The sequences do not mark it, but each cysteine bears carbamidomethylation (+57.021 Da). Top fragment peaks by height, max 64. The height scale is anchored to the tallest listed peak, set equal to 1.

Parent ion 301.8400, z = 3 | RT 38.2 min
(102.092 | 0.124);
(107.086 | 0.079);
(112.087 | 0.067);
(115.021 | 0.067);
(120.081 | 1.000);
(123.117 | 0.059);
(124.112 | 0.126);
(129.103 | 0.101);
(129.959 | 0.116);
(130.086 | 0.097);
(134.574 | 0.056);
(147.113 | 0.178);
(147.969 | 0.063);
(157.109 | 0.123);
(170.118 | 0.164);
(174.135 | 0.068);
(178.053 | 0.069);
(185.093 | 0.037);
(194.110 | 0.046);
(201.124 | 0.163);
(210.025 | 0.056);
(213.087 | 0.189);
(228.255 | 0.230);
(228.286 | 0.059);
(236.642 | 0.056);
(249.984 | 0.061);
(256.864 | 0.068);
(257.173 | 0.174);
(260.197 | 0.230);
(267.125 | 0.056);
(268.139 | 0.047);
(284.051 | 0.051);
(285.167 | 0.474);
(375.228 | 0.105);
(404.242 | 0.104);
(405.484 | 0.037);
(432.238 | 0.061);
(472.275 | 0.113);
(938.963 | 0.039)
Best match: RQFPDLK, 0.99
PTMs: none; Mass error: +0.8 ppm; Intensity explained: 62%; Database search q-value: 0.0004; Observed mass: 902.498 Da
What each peak is:
m/z 120.081: F immonium
m/z 285.167: b2
m/z 260.197: y2
m/z 213.087: int. PD
m/z 147.113: y1
m/z 257.173: a2
m/z 472.275: y4
m/z 375.228: y3
m/z 404.242: a3
m/z 129.103: y1-H2O
m/z 130.086: y1-NH3
m/z 112.087: R-NH3 immonium
m/z 432.238: b3
m/z 134.574: b2-NH3 2+
m/z 236.642: y4 2+
m/z 268.139: b2-NH3
m/z 185.093: int. PD-CO

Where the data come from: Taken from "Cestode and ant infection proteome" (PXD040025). Sample species: Temnothorax nylanderi. The digestion used trypsin. These are HCD spectra acquired on Q Exactive HF.